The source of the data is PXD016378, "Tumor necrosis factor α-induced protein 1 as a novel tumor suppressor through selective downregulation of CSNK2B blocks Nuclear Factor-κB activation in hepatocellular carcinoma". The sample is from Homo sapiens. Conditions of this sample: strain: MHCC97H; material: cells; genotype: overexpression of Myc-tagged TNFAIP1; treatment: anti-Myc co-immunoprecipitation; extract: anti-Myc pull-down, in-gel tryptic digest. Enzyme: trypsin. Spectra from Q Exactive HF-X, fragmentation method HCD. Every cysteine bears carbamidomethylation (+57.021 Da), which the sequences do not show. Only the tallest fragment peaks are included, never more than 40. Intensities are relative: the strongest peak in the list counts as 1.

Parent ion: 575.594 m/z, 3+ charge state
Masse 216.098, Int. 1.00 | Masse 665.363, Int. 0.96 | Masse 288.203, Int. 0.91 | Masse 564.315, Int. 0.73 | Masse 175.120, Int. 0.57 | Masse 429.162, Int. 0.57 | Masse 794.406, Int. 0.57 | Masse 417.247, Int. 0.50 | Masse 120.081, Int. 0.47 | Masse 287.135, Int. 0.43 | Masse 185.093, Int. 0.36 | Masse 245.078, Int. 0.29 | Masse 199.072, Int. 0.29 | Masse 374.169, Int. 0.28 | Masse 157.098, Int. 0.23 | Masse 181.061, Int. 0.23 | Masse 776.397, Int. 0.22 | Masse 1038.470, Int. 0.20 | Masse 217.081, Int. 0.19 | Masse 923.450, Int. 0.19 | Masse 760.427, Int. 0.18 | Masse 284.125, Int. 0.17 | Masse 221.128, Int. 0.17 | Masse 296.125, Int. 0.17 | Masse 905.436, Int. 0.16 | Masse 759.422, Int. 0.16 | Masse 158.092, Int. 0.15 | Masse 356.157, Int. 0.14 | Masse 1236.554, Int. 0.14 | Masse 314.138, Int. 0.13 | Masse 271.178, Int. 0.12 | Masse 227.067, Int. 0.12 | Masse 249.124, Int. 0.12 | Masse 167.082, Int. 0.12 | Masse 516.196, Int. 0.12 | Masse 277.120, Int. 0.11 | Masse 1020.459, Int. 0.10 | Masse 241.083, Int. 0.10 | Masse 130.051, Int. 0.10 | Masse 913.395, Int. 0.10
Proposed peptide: SQASPSEDEETFELR [almost certain, 99%]
Modifications: none
Formula: C71H109N19O31
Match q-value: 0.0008
Organism: Homo sapiens
Neutral mass: 1723.760 Da
Order taken from the database: S1-Q2, P5-E7
Fragment annotation: 120.08 [F immonium] | 157.10 [int. SP-CO] | 158.09 [y1-NH3] | 167.08 [int. SP-H2O] | 175.12 [y1] | 185.09 [int. SP] | 199.07 [b2-NH3] | 216.10 [b2] | 217.08 [int. SE] | 221.13 [int. TF-CO] | 227.07 [int. ED-H2O] | 245.08 [int. ED] | 249.12 [int. TF] | 271.18 [y2-NH3] | 277.12 [int. FE] | 287.14 [b3] | 288.20 [y2] | 296.13 [int. PSE-H2O] | 314.14 [int. PSE] | 356.16 [b4-H2O] | 374.17 [b4] | 417.25 [y3] | 429.16 [int. PSED] | 564.32 [y4] | 665.36 [y5] | 776.40 [y6-H2O] | 794.41 [y6] | 905.44 [y7-H2O] | 923.45 [y7] | 1020.46 [y8-H2O] | 1038.47 [y8]